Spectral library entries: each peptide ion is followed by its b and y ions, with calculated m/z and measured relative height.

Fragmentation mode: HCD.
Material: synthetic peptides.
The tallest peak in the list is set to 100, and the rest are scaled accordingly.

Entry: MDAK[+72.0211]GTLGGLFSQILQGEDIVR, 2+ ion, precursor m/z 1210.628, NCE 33
175.1190	58	y1+
247.0747	17	b2+
274.1874	13	y2+
318.1118	10	b3+
387.2714	53	y3+
502.2984	34	y4+
518.2279	7	b4+
688.3624	47	y6+
816.4210	29	y7+
929.5051	62	y8+
1042.5891	27	y9+
1170.6477	19	y10+
1257.6797	78	y11+
1404.7482	78	y12+
1517.8323	19	y13+
1574.8536	37	y14+
1631.8751	100	y15+
1744.9592	32	y16+
1846.0068	10	y17+
1903.0283	22	y18+

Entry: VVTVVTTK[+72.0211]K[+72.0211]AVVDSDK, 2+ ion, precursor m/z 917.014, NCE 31
147.1128	48	y1+
199.1441	100	b2+
300.1918	47	b3+
349.1718	5	y3+
399.2602	31	b4+
464.1987	16	y4+
467.2480	5	y8++
563.2672	30	y5+
662.3356	14	y6+
733.3727	25	y7+
933.4888	27	y8+
1133.6049	37	y9+
1234.6525	22	y10+
1270.7617	6	b11+
1335.7002	49	y11+
1434.7686	6	y12+
1533.8370	7	y13+
1634.8848	3	y14+

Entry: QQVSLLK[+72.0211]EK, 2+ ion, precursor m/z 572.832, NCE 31
147.1128	26	y1+
257.1244	29	b2+
276.1554	23	y2+
351.7234	1	y5++
356.1928	5	b3+
395.2395	2	y6++
444.7737	1	y7++
476.2715	58	y3+
508.8029	1	y8++
556.3090	6	b5+
589.3555	55	y4+
702.4396	35	y5+
789.4716	100	y6+
888.5400	51	y7+
998.5517	2	b8+
1016.5986	3	y8+

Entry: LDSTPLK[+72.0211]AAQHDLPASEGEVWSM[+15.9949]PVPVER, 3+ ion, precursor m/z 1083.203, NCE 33
175.1190	68	y1+
229.1183	30	b2+
316.1503	19	b3+
500.2827	86	y4+
696.4039	100	y6+
930.4713	34	y8+
969.5251	45	b9+
1116.5507	29	y9+
1159.5686	16	b21++
1215.6190	14	y10+
1349.6696	21	b12+
1401.6831	20	y12+
1462.7537	22	b13+

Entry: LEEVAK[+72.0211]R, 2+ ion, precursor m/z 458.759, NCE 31
175.1190	18	y1+
243.1339	49	b2+
273.1739	4	y4++
337.6952	1	y5++
372.1765	11	b3+
375.2350	9	y2+
402.2165	1	y6++
446.2722	39	y3+
471.2449	1	b4+
542.2820	1	b5+
545.3406	34	y4+
674.3832	100	y5+
803.4258	34	y6+

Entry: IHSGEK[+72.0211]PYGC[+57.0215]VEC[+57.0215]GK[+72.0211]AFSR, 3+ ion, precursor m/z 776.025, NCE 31
175.1190	100	y1+
251.1503	6	b2+
262.1510	63	y2+
340.6899	15	y5++
409.2194	22	y3+
480.2565	36	y4+
492.7429	21	b8++
680.3726	5	y5+
724.3624	45	b6+
737.3940	48	y6+
823.8505	5	b14++
984.4785	15	b8+
1041.5000	6	b9+
1106.9911	4	y18++
1125.5358	28	y9+

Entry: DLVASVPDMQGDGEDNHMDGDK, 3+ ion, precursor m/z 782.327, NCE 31
147.1128	15	y1+
229.1183	100	b2+
262.1397	4	y2+
319.1612	15	y3+
328.1867	51	b3+
399.2238	14	b4+
434.1881	11	y4+
486.2558	9	b5+
565.2286	8	y5+
645.2386	11	y12++
682.3770	3	b7+
709.2679	2	y13++
774.7881	17	y14++
816.3305	7	y7+
880.8279	80	y16++
931.3574	6	y8+
973.8782	7	y18++
1009.3967	6	y19++
1060.4000	1	y9+
1113.5245	4	b11+
1117.4215	1	y10+
1289.4698	21	y12+
1760.6487	18	y16+

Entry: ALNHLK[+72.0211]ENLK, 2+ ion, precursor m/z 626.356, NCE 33
147.1128	100	y1+
185.1284	16	b2+
260.1969	66	y2+
299.1714	11	b3+
374.2398	13	y3+
436.2303	19	b4+
477.2744	24	y7++
503.2824	15	y4+
534.2958	27	y8++
549.3143	17	b5+
590.8379	8	y9++
703.3985	32	y5+
749.4304	16	b6+
816.4825	52	y6+
878.4730	19	b7+
953.5414	20	y7+
992.5160	30	b8+
1067.5844	21	y8+

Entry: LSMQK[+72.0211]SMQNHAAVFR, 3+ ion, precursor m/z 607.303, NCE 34
175.1190	97	y1+
201.1234	50	b2+
322.1874	46	y2+
350.6981	14	y6++
407.7196	8	y7++
421.2558	31	y3+
460.2224	16	b4+
471.7488	9	y8++
492.2929	76	y4+
537.2691	34	y9++
563.3300	84	y5+
580.7851	97	y10++
660.3385	4	b5+
680.8431	86	y11++
700.3889	61	y6+
744.8724	15	y12++
810.3927	15	y13++
814.4318	66	y7+
853.9087	13	y14++
942.4904	48	y8+
1073.5309	36	y9+
1160.5630	100	y10+
1360.6791	29	y11+
1488.7375	3	y12+

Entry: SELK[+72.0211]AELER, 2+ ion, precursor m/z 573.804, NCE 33
175.1190	13	y1+
217.0819	48	b2+
304.1616	7	y2+
330.1660	7	b3+
409.2243	7	y6++
417.2456	14	y3+
465.7664	10	y7++
530.2820	2	b4+
530.2877	2	y8++
546.2882	24	y4+
617.3253	100	y5+
817.4414	69	y6+
930.5255	51	y7+
1059.5681	1	y8+

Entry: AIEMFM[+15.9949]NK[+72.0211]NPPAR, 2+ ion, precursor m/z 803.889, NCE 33
175.1190	16	y1+
185.1284	29	b2+
246.1561	4	y2+
314.1711	25	b3+
343.2088	11	y3+
440.2616	100	y4+
445.2115	4	b4+
508.2531	2	y8++
554.3045	23	y5+
581.7873	3	y9++
592.2800	2	b5+
754.4206	12	y6+
853.3583	2	b7+
868.4636	24	y7+
1015.4990	16	y8+
1162.5674	19	y9+
1293.6078	7	y10+
1422.6504	6	y11+